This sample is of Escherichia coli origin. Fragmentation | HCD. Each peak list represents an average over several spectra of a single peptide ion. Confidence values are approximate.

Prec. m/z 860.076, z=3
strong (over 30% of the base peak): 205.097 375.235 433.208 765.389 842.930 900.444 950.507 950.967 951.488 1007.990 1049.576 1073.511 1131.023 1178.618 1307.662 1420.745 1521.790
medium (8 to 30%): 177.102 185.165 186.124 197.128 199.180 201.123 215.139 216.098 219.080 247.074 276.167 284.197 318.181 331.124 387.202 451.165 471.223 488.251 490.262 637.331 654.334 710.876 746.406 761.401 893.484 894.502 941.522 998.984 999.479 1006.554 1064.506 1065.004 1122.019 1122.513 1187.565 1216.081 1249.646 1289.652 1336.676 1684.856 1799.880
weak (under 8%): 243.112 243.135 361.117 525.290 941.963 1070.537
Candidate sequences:
1. FGIDMNTDYTLEEVGKQFDVTR, probability 99%
Backbone bonds with an ion: 20 of 21
From protein: RNA polymerase sigma factor RpoD (rpoD, P00579)
Assigned peaks:
* 177.10 = a2
* 186.12 = int(GK)
* 197.13 = int(TL-H2O)
* 201.12 = int(VT)
* 205.10 = b2
* 215.14 = int(TL)
* 216.10 = int(NT)
* 219.08 = int(DM-CO)
* 243.14 = int(LE)
* 247.07 = int(DM)
* 276.17 = y2
* 318.18 = b3
* 331.12 = int(NTD)
* 361.12 = int(DMN)
* 375.24 = y3
* 433.21 = b4
* 490.26 = y4
* 525.29 = y9 2+
* 637.33 = y5
* 654.33 = y11 2+
* 710.88 = y12 2+
* 761.40 = y13 2+
* 765.39 = y6
* 842.93 = y14 2+
* 893.48 = y7
* 894.50 = y7 iso1
* 900.44 = y15 2+
* 941.96 = y16-H2O 2+
* 950.51 = y8
* 950.97 = y16 2+
* 998.98 = y17-H2O 2+
* 999.48 = y17-NH3 2+
* 1007.99 = y17 2+
* 1049.58 = y9
* 1064.51 = y18-H2O 2+
* 1065.00 = y18-NH3 2+
* 1073.51 = y18 2+
* 1122.02 = y19-H2O 2+
* 1122.51 = y19-NH3 2+
* 1131.02 = y19 2+
* 1178.62 = y10
* 1187.57 = y20 2+
* 1216.08 = y21 2+
* 1289.65 = y11-H2O
* 1307.66 = y11
* 1420.75 = y12
* 1521.79 = y13
* 1684.86 = y14
* 1799.88 = y15